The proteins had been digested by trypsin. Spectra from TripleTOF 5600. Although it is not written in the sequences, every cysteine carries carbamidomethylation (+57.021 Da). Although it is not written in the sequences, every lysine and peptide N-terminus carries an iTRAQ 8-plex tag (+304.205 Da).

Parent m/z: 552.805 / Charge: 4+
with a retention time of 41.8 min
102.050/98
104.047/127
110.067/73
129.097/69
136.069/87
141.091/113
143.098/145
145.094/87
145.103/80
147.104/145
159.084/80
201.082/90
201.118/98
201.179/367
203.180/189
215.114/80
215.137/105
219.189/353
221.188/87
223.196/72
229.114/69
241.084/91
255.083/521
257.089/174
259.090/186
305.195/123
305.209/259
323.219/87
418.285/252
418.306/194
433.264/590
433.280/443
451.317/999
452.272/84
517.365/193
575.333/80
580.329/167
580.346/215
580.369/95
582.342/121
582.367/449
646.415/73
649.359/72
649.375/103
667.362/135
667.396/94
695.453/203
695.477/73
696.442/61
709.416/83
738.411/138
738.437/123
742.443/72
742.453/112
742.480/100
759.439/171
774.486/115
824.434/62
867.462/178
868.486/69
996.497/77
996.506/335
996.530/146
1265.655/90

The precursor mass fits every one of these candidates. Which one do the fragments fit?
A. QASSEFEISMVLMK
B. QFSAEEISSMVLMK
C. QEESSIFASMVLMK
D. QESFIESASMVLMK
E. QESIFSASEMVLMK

QFSAEEISSMVLMK, choice B.

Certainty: 0.99
Labelled peaks: y1 451.32; b1 433.26; y2 582.37; b2 580.35; y3 695.45; b5 867.46; b4 738.41; b3 667.36; b9-H2O 1265.66; b6 996.50; b3-H2O 649.36